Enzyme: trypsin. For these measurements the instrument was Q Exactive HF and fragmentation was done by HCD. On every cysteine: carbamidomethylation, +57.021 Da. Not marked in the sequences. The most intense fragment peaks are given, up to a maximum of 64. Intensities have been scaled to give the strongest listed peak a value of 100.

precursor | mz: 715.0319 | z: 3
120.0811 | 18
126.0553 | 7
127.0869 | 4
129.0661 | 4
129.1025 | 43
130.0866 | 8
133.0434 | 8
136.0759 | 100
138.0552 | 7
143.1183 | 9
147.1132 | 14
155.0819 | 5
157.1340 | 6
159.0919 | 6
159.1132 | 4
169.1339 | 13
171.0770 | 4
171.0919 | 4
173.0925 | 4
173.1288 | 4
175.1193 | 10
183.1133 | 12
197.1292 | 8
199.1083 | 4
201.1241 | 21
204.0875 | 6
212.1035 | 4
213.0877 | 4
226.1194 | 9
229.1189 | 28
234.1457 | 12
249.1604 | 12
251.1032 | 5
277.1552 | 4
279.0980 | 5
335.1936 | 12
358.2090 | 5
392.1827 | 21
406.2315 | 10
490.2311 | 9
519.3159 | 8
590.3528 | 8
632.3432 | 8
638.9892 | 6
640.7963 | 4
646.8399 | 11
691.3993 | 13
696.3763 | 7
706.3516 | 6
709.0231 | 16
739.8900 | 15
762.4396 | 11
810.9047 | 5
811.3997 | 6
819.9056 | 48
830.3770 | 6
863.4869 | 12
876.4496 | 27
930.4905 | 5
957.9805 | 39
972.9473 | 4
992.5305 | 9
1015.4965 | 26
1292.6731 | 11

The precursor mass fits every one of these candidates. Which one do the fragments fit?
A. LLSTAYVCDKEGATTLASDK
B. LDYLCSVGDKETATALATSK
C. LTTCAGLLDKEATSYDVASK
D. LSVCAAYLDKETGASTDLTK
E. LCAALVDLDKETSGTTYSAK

B.

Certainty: 99%
Identified fragments: 129.1025 = y1-H2O+; 130.0866 = y1-NH3+; 133.0434 = imm(C(cam)); 136.0759 = imm(Y); 147.1132 = y1+; 155.0819 = internal-TA-H2O; 173.0925 = internal-TA; 201.1241 = a2+; 229.1189 = b2+; 234.1457 = y2+; 249.1604 = internal-YL-CO; 251.1032 = internal-DY-CO; 277.1552 = internal-YL; 279.0980 = internal-DY; 335.1936 = y3+; 392.1827 = b3+; 406.2315 = y4+; 519.3159 = y5+; 590.3528 = y6+; 638.9892 = y18+++; 640.7963 = b11++; 646.8399 = y13++; 691.3993 = y7+; 696.3763 = y14++; 709.0231 = prec-H2O+++; 739.8900 = y15++; 762.4396 = y8+; 810.9047 = y16-H2O++; 811.3997 = y16-NH3++; 819.9056 = y16++; 863.4869 = y9+; 876.4496 = y17++; 957.9805 = y18++; 992.5305 = y10+; 1015.4965 = y19++; 1292.6731 = y13+